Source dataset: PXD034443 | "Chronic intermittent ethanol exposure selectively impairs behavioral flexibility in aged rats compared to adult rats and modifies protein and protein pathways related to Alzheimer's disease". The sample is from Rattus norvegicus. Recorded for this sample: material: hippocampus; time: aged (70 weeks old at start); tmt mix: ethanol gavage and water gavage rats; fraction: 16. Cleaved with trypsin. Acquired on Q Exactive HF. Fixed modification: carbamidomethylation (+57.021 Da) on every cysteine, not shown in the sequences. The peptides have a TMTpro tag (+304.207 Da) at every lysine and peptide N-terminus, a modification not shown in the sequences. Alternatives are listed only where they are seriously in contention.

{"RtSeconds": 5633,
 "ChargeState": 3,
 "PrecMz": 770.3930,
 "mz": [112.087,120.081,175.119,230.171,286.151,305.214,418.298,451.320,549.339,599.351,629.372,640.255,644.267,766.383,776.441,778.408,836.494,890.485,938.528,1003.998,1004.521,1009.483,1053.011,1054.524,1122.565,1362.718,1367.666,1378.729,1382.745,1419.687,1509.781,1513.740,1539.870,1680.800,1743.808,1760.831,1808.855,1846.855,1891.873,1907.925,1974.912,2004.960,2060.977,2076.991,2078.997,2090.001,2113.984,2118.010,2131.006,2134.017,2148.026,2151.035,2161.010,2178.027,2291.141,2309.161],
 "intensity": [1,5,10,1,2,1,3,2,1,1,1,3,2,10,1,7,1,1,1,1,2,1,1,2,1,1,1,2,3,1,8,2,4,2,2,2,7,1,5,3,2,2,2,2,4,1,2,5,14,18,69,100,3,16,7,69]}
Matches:
- LMNDFSSALNNFQVVQR plus a sodium ion in place of a proton (+21.982 Da), site not determined (about even)
Observed mass: 2308.157 Da
Labelled peaks: 112.087 imm R-NH3, 120.081 imm F, 175.119 y(1), 286.151 y(2)-NH3, 305.214 tag ion, 418.298 b(1), 549.339 b(2), 629.372 y(5), 776.441 y(6), 890.485 y(7), 1004.521 y(8), 1362.718 y(12), 1419.687 b(10), 1509.781 y(13), 1680.800 b(12), 1743.808 y(15)-NH3, 1760.831 y(15), 1808.855 b(13), 1891.873 y(16), 1907.925 b(14), 2118.010 b(16)-NH3, 2309.161 precursor